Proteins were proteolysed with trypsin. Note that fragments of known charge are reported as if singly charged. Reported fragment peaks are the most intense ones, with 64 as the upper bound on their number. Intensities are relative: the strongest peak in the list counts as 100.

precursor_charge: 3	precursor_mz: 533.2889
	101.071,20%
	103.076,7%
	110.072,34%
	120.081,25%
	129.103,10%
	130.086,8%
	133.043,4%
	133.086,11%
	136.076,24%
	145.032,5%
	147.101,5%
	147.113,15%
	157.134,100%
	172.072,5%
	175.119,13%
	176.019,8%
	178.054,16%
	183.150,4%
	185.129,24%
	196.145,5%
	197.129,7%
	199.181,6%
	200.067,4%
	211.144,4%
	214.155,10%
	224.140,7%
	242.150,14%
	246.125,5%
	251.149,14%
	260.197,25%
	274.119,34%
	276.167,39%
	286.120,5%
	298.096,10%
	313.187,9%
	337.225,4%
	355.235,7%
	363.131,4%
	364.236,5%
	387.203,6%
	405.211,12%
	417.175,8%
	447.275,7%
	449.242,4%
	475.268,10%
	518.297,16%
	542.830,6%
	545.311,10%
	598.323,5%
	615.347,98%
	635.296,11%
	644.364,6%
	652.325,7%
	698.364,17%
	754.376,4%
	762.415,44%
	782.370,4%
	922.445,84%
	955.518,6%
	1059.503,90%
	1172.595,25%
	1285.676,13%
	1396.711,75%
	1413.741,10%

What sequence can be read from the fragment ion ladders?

Precursor neutral mass is 1596.845 Da (m/z 533.2889, charge state 3+).

y ions, from the C-terminus, starting at water plus a proton (19.018):
y1 175.119: +156.101 = R
y2 276.167: +101.048 = T
y3 405.211: +129.044 = E
y4 518.297: +113.086 = L/I
y5 615.347: +97.050 = P
y6 762.415: +147.068 = F
y7 922.445: +160.030 = C(+57.02)
y8 1059.503: +137.058 = H
y9 1172.595: +113.092 = L/I
y10 1285.676: +113.081 = L/I
y11 1413.741: +128.065 = Q
The whole peptide (MH+) lies 184.11 above the last y ion, matching possibly A + L/I

Here is the b series, read from the N-terminus and starting from a proton (1.007):
b2 185.129: +184.122 = possibly A + L/I
b3 313.187: +128.058 = Q

That gives [gap 184.122]QLLHC[Carbamidomethyl]FPLETR; these steps do not settle the rest. Any L could be I.

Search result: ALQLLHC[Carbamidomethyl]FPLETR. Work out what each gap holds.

184.122 = AL (calculated 184.121)
Whole peptide: calculated 1596.845 Da, measured 1596.845.

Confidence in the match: high
Ion assignments:
  157.134 a2
  615.347 y5
  1059.503 y8
  922.445 y7
  1396.711 y11-NH3
  762.415 y6
  276.167 y2
  110.072 Imm-H
  120.081 Imm-F
  1172.595 y9
  185.129 b2
  101.071 Imm-Q
  698.364 y11-H2O++
  518.297 y4
  242.150 int(LQ)
  251.149 int(LH)
  1285.676 y10
  175.119 y1
  405.211 y3
  1413.741 y11
  298.096 int(HC[Carbamidomethyl])
  214.155 int(LQ-CO)
  313.187 b3
  355.235 int(LQL)
  387.203 y3-H2O
  364.236 int(LLH)
  598.323 y5-NH3
  183.150 int(PL-CO)
  211.144 int(PL)
  133.043 Imm-C(cam)